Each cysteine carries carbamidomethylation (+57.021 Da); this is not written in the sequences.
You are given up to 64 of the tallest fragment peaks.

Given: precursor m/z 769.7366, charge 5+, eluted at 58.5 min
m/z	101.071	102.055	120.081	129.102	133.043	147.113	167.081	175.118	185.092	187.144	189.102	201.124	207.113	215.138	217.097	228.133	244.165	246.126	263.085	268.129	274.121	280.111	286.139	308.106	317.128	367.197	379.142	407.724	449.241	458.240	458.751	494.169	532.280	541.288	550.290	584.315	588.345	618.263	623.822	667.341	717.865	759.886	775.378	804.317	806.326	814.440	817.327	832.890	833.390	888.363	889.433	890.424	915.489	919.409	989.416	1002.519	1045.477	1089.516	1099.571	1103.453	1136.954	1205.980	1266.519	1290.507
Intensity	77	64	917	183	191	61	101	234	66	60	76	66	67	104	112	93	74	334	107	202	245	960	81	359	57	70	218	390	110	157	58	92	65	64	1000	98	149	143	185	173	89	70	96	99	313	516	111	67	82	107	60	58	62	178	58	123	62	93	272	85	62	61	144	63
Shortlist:
  CFADSLEQTNHEKDSESSNDDTSFPSTPEGIKDR selected as M+1 (very likely)
Modified residues: only the fixed ones
Molecular formula: C157H239N45O66S
Theoretical neutral mass: 3842.6449 Da
Explained intensity: 66%
Bond coverage: 14 of 33
Source protein: Reticulon-4 (RTN4, Q9NQC3)
Residues the ladder does not order: C1-F2, S5-N19, P28-E29, G30-D33
Explained peaks: y1 (175.12), y5 (588.35), y7 (814.44), y7^2 (407.72), y8 (915.49), y9 (1002.52), y10 (1099.57), y10^2 (550.29), y10^3 (367.20), y11^2 (623.82), y12^2 (667.34), y13^2 (717.87), y14^2 (775.38), y15^2 (832.89), b2 (308.11), b3 (379.14), b4 (494.17), y8-H2O^2 (449.24), y10-H2O^2 (541.29), b23-H2O^2 (1290.51), a1 (133.04), a2 (280.11), PS-H2O internal (167.08), PS internal (185.09), SL internal (201.12), PST-H2O internal (268.13), PST internal (286.14), imm. Q (101.07), imm. E (102.06), imm. F (120.08), y15^2 isotope (833.39)

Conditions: The sample derives from Homo sapiens. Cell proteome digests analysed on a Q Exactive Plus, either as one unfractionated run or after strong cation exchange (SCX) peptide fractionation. Conditions of this sample: method: strong cation exchange fractionation; extract: strong cation exchange peptide fraction; fraction: SCX fraction 4. Protease: trypsin. Acquired with HCD fragmentation.